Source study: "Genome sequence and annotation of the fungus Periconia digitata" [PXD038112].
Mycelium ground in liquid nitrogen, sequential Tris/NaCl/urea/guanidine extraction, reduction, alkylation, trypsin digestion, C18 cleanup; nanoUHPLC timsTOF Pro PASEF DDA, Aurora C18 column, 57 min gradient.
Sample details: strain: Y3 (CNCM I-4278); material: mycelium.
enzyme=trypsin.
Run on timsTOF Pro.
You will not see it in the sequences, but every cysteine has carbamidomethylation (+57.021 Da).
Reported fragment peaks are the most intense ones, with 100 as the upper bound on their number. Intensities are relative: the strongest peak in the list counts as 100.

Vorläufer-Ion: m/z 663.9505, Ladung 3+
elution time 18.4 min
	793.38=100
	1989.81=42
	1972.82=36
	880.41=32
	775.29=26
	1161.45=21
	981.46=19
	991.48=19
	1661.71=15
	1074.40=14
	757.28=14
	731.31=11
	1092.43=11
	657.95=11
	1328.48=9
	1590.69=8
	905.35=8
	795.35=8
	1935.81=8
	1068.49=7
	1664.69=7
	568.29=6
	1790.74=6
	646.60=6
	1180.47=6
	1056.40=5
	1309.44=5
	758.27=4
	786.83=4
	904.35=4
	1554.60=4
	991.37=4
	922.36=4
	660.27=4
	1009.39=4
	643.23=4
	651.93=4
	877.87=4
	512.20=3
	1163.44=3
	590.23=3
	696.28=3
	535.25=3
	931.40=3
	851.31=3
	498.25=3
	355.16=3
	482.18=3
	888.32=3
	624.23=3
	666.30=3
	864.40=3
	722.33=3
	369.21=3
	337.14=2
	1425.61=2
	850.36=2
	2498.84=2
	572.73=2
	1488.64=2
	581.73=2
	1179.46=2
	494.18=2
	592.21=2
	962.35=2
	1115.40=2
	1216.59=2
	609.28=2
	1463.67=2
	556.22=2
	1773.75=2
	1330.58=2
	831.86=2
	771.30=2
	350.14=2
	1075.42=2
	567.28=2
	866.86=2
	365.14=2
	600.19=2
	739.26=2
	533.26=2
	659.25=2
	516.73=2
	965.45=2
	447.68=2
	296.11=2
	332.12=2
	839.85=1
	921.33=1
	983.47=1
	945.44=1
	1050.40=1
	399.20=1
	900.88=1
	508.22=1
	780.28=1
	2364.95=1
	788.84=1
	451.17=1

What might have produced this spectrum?
QAEAEMDFSTSPEAPHDK (0.99)

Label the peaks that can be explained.
y3 (399.20); b5-NH3 (512.20); y5 (567.28); b6-NH3 (643.23); precursor-H2O^3 (657.95); b6 (660.27); y13-H2O^2 (722.33); y13^2 (731.31); b7-H2O (757.28); b7-NH3 (758.27); b7 (775.29); y14-H2O^2 (786.83); y7 (793.38); y8 (880.41); b8-H2O (904.35); b8 (922.36); y17^2 (931.40); y9 (981.46); b9-H2O (991.37); b9 (1009.39); y10 (1068.49); b10-H2O (1092.43); b11-H2O (1179.46); b11-NH3 (1180.47); y12 (1330.58); y14 (1590.69); y15 (1661.71); y16-NH3 (1773.75); y16 (1790.74)